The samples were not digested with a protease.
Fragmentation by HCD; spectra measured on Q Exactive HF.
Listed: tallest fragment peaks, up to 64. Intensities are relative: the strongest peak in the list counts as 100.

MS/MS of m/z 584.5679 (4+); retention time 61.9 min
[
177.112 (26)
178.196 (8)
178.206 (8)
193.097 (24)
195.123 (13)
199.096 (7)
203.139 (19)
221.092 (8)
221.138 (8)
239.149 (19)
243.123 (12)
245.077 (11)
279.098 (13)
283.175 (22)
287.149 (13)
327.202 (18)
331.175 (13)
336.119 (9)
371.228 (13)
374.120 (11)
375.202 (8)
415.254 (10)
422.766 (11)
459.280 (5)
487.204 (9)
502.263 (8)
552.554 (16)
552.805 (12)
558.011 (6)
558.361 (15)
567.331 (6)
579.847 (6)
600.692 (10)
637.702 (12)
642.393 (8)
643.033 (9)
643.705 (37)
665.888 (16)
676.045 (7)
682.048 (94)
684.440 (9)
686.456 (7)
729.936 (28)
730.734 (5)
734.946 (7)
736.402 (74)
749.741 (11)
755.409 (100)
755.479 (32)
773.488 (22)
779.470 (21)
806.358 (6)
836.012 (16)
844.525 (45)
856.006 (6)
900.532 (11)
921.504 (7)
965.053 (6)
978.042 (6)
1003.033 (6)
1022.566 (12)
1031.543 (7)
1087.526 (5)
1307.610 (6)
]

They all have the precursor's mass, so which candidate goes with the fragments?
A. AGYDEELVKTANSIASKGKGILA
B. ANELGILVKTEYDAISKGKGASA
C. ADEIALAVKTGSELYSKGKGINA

The answer is A. Matched b and y ions per candidate: 19 for A, 1 for B and 1 for C.

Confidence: very strong
Ion assignments:
  203.14 y2
  558.36 y6
  686.46 y7
  773.49 y8
  844.53 y9
  422.77 y9++
  579.85 y12++
  665.89 y14++
  729.94 y15++
  779.47 y16++
  836.01 y17++
  900.53 y18++
  600.69 y18+++
  965.05 y19++
  643.71 y19+++
  1022.57 y20++
  682.05 y20+++
  736.40 y21+++
  552.55 y21++++
  755.41 y22+++
  755.48 y8-H2O
  193.10 GY-CO internal
  221.09 GY internal
  245.08 DE internal
  279.10 YD internal
  336.12 GYD internal
  374.12 DEE internal
  487.20 DEEL internal
  552.81 y21++++ iso1